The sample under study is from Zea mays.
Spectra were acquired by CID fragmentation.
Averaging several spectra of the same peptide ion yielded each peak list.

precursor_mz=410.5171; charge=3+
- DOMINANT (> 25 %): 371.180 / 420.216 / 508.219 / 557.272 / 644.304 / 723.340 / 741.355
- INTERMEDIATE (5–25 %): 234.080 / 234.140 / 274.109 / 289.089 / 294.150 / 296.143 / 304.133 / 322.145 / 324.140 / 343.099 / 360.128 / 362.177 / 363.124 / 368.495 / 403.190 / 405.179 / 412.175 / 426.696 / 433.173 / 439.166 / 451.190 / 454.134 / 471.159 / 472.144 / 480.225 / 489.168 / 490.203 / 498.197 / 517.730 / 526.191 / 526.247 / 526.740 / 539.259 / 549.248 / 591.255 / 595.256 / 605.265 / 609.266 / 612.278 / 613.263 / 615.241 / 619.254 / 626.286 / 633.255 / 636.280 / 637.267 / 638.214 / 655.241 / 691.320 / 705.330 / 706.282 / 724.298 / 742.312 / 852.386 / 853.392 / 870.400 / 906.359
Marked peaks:
- 234.140: y2 +SK
- 420.216: y3 +W
- 557.272: y4 +H
- 644.304: y5 +S
- 741.355: y6 +P
- 371.180: y6^2
- 870.400: y7 +E
- 289.089: b2 +C[Carbamidomethyl]Q
- 360.128: b3 +A
- 489.168: b4 +E
- 403.190: y3-17
- 539.259: y4-18
- 626.286: y5-18
- 723.340: y6-18
- 362.177: y6-18^2
- 852.386: y7-18
- 426.696: y7-18^2
- 526.247: y9-18^2
- 526.740: y9-17^2
- 343.099: b3-17
- 471.159: b4-18
- 472.144: b4-17
- 655.241: b6-18
- 274.109: int(WS)
- 296.143: int(HW-28)
- 304.133: int(PSH-18)
- 322.145: int(PSH)
- 324.140: int(HW)
- 451.190: int(EPSH)
- 498.197: int(SHWS)
- 508.219: int(PSHW)
- 595.256: int(PSHWS)
- 853.392: y7-18 isotope
Peptide matches:
1) C[Carbamidomethyl]QAEPSHWSK | 0.99
Elemental formula: C52H76N16O17S; Protein match: Sucrose synthase 2 (SUS1, P49036); Organism: Zea mays